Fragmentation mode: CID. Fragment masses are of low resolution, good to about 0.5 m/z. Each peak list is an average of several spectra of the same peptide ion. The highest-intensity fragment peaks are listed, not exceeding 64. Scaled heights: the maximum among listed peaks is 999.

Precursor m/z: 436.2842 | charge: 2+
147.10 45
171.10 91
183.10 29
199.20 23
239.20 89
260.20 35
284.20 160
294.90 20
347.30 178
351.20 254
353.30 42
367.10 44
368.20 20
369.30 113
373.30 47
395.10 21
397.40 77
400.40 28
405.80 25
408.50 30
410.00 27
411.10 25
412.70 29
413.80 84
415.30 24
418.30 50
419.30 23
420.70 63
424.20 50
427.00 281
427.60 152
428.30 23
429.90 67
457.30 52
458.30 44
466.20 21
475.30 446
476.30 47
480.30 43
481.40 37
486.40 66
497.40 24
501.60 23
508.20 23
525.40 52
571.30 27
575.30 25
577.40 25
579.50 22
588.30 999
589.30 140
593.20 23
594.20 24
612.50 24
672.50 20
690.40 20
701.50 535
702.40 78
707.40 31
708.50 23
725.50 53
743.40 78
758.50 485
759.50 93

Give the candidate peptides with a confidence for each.
LGILQSLK, 99%

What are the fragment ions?
588.30 is y5; 701.50 is y6; 758.50 is y7; 475.30 is y4; 351.20 is y6++; 347.30 is y3; 284.20 is b3; 427.60 is p-H2O++; 589.30 is y5 isotope; 369.30 is a4; 759.50 is y7 isotope; 171.10 is b2; 702.40 is y6 isotope; 397.40 is b4; 725.50 is b7; 457.30 is y4-H2O; 525.40 is b5; 476.30 is y4 isotope; 147.10 is y1; 260.20 is y2; 707.40 is b7-H2O; 612.50 is b6; 497.40 is a5